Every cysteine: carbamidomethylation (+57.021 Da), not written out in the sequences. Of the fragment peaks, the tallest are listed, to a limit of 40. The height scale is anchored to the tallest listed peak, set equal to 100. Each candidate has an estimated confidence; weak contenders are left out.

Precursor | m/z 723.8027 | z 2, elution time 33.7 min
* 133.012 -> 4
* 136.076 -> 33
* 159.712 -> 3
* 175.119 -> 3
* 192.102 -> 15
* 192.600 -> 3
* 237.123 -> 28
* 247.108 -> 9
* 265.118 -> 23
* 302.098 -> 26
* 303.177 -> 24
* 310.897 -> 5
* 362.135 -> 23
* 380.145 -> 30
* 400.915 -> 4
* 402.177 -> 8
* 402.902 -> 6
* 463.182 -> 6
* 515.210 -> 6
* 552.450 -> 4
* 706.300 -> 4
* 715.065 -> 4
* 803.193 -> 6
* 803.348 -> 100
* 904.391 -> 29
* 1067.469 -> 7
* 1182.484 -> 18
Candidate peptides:
- YTDYTPCQDQR - confident
Modified residues: only the fixed ones
Molecular formula: C60H87N17O23S
Theoretical neutral mass: 1445.5881 Da
Error: +1.9 ppm
Explained intensity: 79%
Cleavages seen: 7 of 10
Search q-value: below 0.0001
Taxon: Arabidopsis thaliana
Neutral mass: 1445.591 Da
Fragment assignments: 136.076: Imm-Y, 175.119: y1, 237.123: a2, 247.108: b2-H2O, 265.118: b2, 303.177: y2, 362.135: b3-H2O, 380.145: b3, 402.177: y6++, 706.300: y5, 803.348: y6, 904.391: y7, 1067.469: y8, 1182.484: y9

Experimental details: Sample from Arabidopsis thaliana. Peptides were generated by digestion with trypsin. Tandem mass spectra were obtained on Q Exactive HF by means of HCD fragmentation.